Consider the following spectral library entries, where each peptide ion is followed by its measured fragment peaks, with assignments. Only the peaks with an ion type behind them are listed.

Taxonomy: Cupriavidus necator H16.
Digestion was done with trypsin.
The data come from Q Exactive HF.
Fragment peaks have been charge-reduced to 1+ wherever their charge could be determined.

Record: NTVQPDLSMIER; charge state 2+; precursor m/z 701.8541
101.072=11% immonium Q, 102.055=5% immonium E
173.129=8% int(TV-CO), 175.119=32% y1+
183.113=6% int(TV-H2O), 185.093=5% int(PD-CO)
188.103=32% a2+, 198.088=41% b2-H2O+
199.072=3% b2-NH3+, 201.124=7% int(TV)
213.087=6% int(PD), 216.098=61% b2+
228.135=11% int(VQ), 245.130=4% int(MI)
287.172=6% a3+, 297.156=26% b3-H2O+
298.143=4% b3-NH3+, 304.162=6% y2+
315.166=15% b3+, 326.171=5% int(PDL)
329.182=3% int(TVQ), 417.246=4% y3+
548.283=3% y4+, 635.318=9% y5+
748.401=24% y6+, 863.429=7% y7+
960.482=100% y8+, 1070.520=13% y9-H2O+
1088.543=23% y9+, 1187.603=7% y10+
Chance of being right: 99%

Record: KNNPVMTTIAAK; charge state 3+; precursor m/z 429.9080
101.108=8% a1+, 104.053=47% immonium M
129.103=64% y1-H2O+, 130.087=21% y1-NH3+
147.113=39% y1+, 169.133=27% int(PV-CO)
187.144=17% int(TI-CO), 197.127=10% int(PV)
215.139=10% int(TI), 218.150=24% y2+
225.137=8% b2-H2O+, 229.093=7% int(NN)
243.144=6% b2+, 286.177=9% int(TIA)
289.186=41% y3+, 339.176=16% b3-H2O+
340.160=29% b3-NH3+, 357.188=100% b3+
402.271=15% y4+, 437.215=33% b4-NH3+
454.241=42% b4+, 503.319=15% y5+
553.305=8% b5+, 604.370=19% y6+
735.405=43% y7+
Chance of being right: 99%